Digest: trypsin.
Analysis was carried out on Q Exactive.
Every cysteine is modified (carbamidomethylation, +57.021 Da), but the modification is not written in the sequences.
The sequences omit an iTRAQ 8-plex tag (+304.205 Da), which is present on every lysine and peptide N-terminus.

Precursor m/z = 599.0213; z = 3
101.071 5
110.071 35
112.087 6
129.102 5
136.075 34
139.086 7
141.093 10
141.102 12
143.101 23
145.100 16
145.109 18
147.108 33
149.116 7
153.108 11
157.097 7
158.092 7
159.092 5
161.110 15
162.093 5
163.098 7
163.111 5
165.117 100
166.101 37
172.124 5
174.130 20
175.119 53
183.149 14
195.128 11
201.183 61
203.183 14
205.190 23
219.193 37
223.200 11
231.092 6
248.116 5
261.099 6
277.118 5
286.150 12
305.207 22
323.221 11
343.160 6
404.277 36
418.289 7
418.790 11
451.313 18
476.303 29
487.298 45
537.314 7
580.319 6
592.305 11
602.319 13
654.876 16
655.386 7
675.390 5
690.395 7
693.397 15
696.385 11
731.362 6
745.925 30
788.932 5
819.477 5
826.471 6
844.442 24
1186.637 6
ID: VKDLEDALQR (0.99)
Modifications: only the fixed ones
Molecular formula: C64[13C]14H135N21[15N]2O24
Calculated monoisotopic mass: 1794.0461 Da
Precursor mass error: -2.2 ppm
Explained intensity: 29%
Cleavages seen: 8 of 9
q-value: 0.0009
Source protein: Keratin-like protein (C1KH73)
Location: 320-329
Species: Ctenopharyngodon idella
Assignments: 101.071 immonium Q | 112.087 immonium R-NH3 | 158.092 y1-NH3 | 175.119 y1 | 286.150 y2-NH3 | 305.207 cleaved tag | 404.277 b1 | 418.790 b2^2 | 476.303 b3^2 | 487.298 y4 | 602.319 y5 | 654.876 b6^2 | 690.395 b7^2 | 696.385 y9^2 | 731.362 y6 | 844.442 y7